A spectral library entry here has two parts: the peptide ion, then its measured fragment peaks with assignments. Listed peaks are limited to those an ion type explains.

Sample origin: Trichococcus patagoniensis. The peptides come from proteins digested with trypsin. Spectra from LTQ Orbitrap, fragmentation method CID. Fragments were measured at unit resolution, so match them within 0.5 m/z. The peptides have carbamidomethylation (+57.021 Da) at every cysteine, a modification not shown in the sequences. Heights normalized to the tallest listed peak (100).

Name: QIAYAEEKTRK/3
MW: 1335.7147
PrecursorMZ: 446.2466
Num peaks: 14
136.11 4 Y immonium
266.71 9 y4++
322.35 23 y5-H2O++
331.21 51 y5++
365.87 15 y9+++
395.65 11 y6++
397.50 29 b10+++ or y10-H2O+++
404.37 6 y3
431.16 81 y7++
440.34 90 precursor-H2O+++
512.76 45 y8++
548.26 100 y9++
595.91 36 b10++
787.34 8 b7-H2O
Confidence: confident, 99%

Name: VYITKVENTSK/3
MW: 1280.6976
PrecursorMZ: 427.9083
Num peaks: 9
136.10 5 Y immonium
234.96 9 a2
262.87 12 b2
453.77 7 y8++
501.28 2 y9-H2O++
510.35 100 y9++
591.89 20 y10++
677.14 1 y6
805.33 1 y7
Confidence: confident, 99%

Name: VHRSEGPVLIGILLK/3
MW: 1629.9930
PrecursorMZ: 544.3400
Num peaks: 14
381.88 30 b7++
393.25 19 b3
431.73 14 b8++
469.23 21 y4-NH3
488.29 100 b9++
511.37 71 y14+++ or y10++
525.38 10 y5-H2O
526.28 39 y5-NH3
629.88 13 b12++
638.47 13 y6-H2O
656.36 44 y6
686.30 29 b13++
698.32 19 y13++
1088.61 9 b10
Confidence: confident, 99%